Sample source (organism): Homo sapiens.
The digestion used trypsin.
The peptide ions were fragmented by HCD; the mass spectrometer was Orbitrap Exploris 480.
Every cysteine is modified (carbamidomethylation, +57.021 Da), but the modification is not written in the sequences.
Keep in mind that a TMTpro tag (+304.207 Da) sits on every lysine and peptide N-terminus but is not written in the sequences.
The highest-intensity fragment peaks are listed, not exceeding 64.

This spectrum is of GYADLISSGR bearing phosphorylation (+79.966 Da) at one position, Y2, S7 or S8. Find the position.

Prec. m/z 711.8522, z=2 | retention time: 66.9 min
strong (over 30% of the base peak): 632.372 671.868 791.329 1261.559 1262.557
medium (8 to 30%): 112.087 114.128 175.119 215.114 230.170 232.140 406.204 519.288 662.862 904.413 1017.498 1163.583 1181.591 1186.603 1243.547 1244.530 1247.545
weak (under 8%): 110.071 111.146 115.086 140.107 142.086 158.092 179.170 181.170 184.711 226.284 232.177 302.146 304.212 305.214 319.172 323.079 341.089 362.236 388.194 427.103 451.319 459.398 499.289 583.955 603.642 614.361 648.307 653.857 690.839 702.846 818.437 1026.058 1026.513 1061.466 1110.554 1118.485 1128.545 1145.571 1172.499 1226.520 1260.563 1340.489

site: Y2 | peptide: GY[+79.9663]ADLISSGR. Putting the modification on Y2 matches y4 at 406.204, y6 at 632.372 and b4 at 791.329; putting it on S7 does not. Fits Y2, not S8: y4 at 406.204, y6 at 632.372 and b4 at 791.329.

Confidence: 99%
Annotation: 632.372 [y6], 791.329 [b4], 406.204 [y4], 904.413 [b5], 662.862 [parent-H3PO4^2], 1017.498 [b6], 175.119 [y1], 232.140 [y2], 112.087 [R-NH3 immonium], 215.114 [y2-NH3], 519.288 [y5], 1061.466 [y9], 388.194 [y4-H2O], 158.092 [y1-NH3], 702.846 [parent-H2O^2], 302.146 [y3-NH3], 319.172 [y3], 614.361 [y6-H2O], 305.214 [intact tag], 818.437 [y8], 362.236 [b1], 648.307 [a3]